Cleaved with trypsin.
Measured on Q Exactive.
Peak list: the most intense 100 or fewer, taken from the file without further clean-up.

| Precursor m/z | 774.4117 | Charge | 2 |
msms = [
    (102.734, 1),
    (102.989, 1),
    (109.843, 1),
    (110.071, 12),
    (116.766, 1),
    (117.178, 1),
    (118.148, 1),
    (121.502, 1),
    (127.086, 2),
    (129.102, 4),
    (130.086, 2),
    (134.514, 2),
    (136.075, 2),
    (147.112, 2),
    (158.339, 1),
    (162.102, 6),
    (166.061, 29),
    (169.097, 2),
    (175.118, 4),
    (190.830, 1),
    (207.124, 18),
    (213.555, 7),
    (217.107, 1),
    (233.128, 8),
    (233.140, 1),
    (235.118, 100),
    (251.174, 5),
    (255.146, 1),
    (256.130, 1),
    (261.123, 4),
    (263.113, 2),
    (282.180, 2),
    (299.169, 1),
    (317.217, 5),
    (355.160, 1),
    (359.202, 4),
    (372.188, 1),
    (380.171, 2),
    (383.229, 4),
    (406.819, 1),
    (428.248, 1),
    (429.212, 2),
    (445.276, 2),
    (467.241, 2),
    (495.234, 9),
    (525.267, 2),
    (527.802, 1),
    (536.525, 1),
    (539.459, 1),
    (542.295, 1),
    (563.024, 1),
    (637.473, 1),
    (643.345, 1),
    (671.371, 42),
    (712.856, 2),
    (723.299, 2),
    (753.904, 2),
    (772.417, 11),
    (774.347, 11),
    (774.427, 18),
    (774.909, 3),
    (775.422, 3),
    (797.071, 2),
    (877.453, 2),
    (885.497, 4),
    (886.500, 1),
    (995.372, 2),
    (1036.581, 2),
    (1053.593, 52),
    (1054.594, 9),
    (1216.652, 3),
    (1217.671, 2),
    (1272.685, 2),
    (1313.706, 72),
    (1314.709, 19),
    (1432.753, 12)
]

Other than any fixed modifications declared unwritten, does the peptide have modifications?
Yep: acetylation on K12.

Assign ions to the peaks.
| m/z | ion |
|---|---|
| 147.112 | y1 |
| 317.217 | y2 |
| 445.276 | y3 |
| 671.371 | y5 |
| 772.417 | y6 |
| 885.497 | y7 |
| 1053.593 | y9 |
| 1216.652 | y10 |
| 1313.706 | y11 |
| 235.118 | b2 |
| 495.234 | b4 |
| 877.453 | b8 |
| 129.102 | y1-H2O |
| 130.086 | y1-NH3 |
| 428.248 | y3-NH3 |
| 1432.753 | y12-H2O |
| 217.107 | b2-H2O |
| 207.124 | a2 |
| 467.241 | a4 |
| 169.097 | internal-PA |
| 233.128 | internal-PY-CO |
| 261.123 | internal-PY |
| 282.180 | internal-PAL |
| 299.169 | internal-QK(+42.01) |
| 355.160 | internal-PEQ |
| 383.229 | internal-PALT |
| 429.212 | internal-PYPA |
| 525.267 | internal-PEQK(+42.01) |
| 542.295 | internal-PYPAL |
| 643.345 | internal-PYPALT |
| 110.071 | immonium H |
| 136.075 | immonium Y |
| 886.500 | y7 isotope |
| 1054.594 | y9 isotope |
| 1314.709 | y11 isotope |

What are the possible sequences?
PHPYPALTPEQK(+42.01)K, 0.99

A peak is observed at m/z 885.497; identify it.
m/z 885.497 = y7; the last 7 residues (LTPEQKK), charge 1+.

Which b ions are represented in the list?
b2, b4 and b8.

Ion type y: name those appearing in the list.
y1, y2, y3, y5, y6, y7, y9, y10 and y11.

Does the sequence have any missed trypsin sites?
There are none.